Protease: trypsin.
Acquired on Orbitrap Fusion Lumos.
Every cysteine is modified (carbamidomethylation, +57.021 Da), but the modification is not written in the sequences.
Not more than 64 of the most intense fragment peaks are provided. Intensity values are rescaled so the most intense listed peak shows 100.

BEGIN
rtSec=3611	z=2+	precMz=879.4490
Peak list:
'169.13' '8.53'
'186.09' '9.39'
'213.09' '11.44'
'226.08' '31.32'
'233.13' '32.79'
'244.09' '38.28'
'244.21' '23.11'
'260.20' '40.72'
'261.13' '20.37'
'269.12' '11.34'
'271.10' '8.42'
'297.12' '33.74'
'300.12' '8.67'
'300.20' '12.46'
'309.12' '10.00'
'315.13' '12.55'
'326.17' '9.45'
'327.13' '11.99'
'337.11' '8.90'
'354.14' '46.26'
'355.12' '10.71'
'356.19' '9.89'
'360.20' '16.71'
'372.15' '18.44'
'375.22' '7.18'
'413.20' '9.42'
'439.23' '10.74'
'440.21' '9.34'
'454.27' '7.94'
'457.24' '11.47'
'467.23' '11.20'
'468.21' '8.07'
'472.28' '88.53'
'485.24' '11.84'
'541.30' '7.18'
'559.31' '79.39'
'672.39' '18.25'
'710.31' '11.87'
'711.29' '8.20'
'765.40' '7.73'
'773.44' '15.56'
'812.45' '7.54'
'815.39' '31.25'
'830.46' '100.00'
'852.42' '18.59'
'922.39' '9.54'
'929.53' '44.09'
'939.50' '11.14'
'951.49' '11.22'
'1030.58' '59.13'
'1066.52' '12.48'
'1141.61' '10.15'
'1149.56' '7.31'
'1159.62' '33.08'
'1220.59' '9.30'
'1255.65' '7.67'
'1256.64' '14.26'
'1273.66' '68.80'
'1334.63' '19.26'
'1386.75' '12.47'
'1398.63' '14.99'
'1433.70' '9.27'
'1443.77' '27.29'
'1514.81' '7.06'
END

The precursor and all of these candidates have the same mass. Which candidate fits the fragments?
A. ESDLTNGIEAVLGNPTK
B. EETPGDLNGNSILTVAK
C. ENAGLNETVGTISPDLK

Pick C, ENAGLNETVGTISPDLK. Ion types: b and y; matched: 0 for A, 0 for B and 18 for C.

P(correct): 0.99
Explained peaks: 186.09 [int. NA], 213.09 [int. PD], 226.08 [b2-H2O], 244.09 [b2], 260.20 [y2], 297.12 [b3-H2O], 300.12 [int. SPD], 315.13 [b3], 326.17 [int. PDL], 354.14 [b4-H2O], 355.12 [b4-NH3], 356.19 [int. NAGL], 372.15 [b4], 375.22 [y3], 413.20 [int. ISPD], 454.27 [y4-H2O], 457.24 [a5], 467.23 [b5-H2O], 468.21 [b5-NH3], 472.28 [y4], 485.24 [b5], 541.30 [y5-H2O], 559.31 [y5], 672.39 [y6], 710.31 [b7-H2O], 711.29 [b7-NH3], 773.44 [y7], 812.45 [y8-H2O], 830.46 [y8], 929.53 [y9], 1030.58 [y10], 1141.61 [y11-H2O], 1159.62 [y11], 1255.65 [y12-H2O], 1256.64 [y12-NH3], 1273.66 [y12], 1386.75 [y13], 1443.77 [y14], 1514.81 [y15]